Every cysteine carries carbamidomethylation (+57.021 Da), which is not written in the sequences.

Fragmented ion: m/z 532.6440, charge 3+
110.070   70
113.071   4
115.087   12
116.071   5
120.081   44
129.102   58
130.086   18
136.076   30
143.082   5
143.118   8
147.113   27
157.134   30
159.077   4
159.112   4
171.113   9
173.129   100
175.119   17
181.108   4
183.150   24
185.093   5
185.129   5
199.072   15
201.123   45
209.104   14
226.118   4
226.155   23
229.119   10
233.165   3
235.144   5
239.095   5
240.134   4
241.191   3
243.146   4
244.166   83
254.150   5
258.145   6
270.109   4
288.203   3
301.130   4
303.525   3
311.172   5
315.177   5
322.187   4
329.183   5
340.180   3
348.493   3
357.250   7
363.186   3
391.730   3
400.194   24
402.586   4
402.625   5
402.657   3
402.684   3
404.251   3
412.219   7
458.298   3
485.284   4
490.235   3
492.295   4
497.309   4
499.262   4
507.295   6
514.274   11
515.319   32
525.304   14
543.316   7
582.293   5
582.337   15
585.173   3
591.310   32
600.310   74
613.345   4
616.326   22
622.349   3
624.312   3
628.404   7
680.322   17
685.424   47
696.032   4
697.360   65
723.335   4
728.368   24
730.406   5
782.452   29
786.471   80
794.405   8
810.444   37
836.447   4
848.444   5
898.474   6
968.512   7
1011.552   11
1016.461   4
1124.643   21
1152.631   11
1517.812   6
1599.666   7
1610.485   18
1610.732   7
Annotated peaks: y1-H2O at 129.102 | y1-NH3 at 130.086 | int GL-CO at 143.118 | y1 at 147.113 | int TG at 159.077 | int GL at 171.113 | a2 at 173.129 | b2 at 201.123 | y2-H2O at 226.155 | b4++ at 243.146 | y2 at 244.166 | b3-H2O at 311.172 | b3 at 329.183 | b6-H2O++ at 340.180 | y3 at 357.250 | int QRD at 400.194 | y4 at 458.298 | b4 at 485.284 | y5-H2O at 497.309 | int VQRD at 499.262 | y5 at 515.319 | b5 at 600.310 | y6 at 628.404 | y7 at 685.424 | b6 at 697.360 | a7 at 782.452 | y8 at 786.471 | b7 at 810.444 | b9 at 968.512
Suggested sequence: TVQRDPITGLGTLPK (confident)
Formula: C70H122N20O22
Error: +3.7 ppm
Matched intensity: 54%
Backbone bonds with an ion: 13 of 14
Protein match: CLASP_N domain-containing protein (A0A3Q0KPP7)
Protein positions: 47-61
Organism: Schistosoma mansoni

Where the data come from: The sample is from Schistosoma mansoni. Recorded for this sample: material: esophageal fragment; time: adult, 45 days after mouse infection. Proteins were proteolysed with trypsin.